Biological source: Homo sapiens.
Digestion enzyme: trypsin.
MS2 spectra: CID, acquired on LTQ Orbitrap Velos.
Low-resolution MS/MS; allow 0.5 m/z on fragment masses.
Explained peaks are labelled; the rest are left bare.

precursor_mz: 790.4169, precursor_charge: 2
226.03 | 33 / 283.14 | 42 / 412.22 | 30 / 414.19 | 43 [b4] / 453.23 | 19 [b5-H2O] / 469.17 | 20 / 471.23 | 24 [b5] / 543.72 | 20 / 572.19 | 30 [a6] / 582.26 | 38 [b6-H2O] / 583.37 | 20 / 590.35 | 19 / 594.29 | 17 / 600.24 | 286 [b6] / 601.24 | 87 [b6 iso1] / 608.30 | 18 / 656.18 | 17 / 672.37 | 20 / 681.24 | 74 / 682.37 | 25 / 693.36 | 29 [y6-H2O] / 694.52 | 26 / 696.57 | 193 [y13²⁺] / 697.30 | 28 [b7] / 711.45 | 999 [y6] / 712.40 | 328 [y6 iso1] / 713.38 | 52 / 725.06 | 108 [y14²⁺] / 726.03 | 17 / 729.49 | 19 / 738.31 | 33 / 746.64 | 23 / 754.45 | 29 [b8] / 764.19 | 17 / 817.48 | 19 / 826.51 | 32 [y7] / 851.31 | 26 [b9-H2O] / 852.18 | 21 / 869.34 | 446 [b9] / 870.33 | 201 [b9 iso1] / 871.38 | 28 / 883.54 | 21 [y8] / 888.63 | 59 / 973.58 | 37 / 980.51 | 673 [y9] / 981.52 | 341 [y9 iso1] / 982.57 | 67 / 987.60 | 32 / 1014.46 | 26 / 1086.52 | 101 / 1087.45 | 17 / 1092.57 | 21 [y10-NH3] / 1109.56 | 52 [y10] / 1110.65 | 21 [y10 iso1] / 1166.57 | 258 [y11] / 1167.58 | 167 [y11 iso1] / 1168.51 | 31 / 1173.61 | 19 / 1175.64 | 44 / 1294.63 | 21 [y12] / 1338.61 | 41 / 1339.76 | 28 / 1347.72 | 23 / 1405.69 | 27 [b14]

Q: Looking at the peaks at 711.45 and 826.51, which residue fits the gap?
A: The gap equals 115.06 and corresponds to aspartate (D), which has a residue mass of 115.03.

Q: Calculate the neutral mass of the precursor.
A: Evaluating 2 × (m/z − 1.00728) gives 1578.819 Da.

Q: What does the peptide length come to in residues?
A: 15 residues in total.

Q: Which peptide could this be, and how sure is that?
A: MGPKGEPGDPVNLLR [very high, 99%]